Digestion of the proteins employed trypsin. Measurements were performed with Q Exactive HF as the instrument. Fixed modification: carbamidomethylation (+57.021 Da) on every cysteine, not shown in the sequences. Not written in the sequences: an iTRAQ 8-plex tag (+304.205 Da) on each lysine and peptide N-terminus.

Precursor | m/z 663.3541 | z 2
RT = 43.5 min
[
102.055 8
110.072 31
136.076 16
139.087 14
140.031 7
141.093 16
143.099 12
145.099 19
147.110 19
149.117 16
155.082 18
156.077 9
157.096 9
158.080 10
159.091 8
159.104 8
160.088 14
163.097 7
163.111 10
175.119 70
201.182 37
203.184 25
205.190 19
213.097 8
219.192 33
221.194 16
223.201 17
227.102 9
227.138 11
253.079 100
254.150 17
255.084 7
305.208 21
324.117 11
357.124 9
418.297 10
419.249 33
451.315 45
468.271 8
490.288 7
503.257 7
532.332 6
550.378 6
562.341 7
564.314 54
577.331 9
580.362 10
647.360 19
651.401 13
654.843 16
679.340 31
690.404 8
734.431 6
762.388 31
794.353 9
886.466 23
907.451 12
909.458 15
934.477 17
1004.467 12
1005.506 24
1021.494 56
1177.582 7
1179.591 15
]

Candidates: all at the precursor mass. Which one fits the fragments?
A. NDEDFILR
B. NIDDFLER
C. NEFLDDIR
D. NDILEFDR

B; NIDDFLER. b and y ions that find a matching peak: 3 for A, 10 for B, 3 for C and 5 for D.

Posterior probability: 99%
Fragment ions: 175.119 = y(1), 564.314 = y(4), 679.340 = y(5), 794.353 = y(6), 907.451 = y(7), 419.249 = b(1), 532.332 = b(2), 647.360 = b(3), 762.388 = b(4), 909.458 = b(5), 1005.506 = b(6)-NH3, 654.843 = p-NH3(2+), 102.055 = immonium E, 305.208 = whole tag